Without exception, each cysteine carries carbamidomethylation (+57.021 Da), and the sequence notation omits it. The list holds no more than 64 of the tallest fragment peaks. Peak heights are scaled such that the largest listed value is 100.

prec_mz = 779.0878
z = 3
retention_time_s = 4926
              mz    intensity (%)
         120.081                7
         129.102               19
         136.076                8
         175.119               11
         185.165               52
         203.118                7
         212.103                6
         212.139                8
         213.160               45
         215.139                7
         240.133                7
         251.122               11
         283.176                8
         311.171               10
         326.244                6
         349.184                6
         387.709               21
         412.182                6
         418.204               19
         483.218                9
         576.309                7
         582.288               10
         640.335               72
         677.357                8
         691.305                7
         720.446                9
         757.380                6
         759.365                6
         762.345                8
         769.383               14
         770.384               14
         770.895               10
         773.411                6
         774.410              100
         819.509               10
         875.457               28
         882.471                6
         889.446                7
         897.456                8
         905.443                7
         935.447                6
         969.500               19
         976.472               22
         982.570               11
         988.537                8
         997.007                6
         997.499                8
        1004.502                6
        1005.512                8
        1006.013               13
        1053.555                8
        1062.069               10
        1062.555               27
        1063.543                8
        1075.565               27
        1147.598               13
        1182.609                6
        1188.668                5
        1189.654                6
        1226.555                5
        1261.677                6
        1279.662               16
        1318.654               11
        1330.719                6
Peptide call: IVLTDFSNKEISLTPTQVSSR (confidence 99%)
Observed mass: 2334.242 Da
Order taken from the database: I1-V2, T4-E10, Q17-V18
Matched peaks: 774.410 (y7), 185.165 (a2), 213.160 (b2), 875.457 (y8), 1075.565 (y10), 387.709 (y7^2+), 1006.013 (y18^2+ isotope), 1147.598 (b10), 175.119 (y1), 988.537 (y9), 1005.512 (y18^2+), 677.357 (y6), 120.081 (imm F), 215.139 (LT internal), 576.309 (y5), 349.184 (y3), 757.380 (y7-17), 773.411 (parent-17^3+), 326.244 (b3)

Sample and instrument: Proteolytic enzyme: trypsin. Setup: Orbitrap Exploris 480, HCD.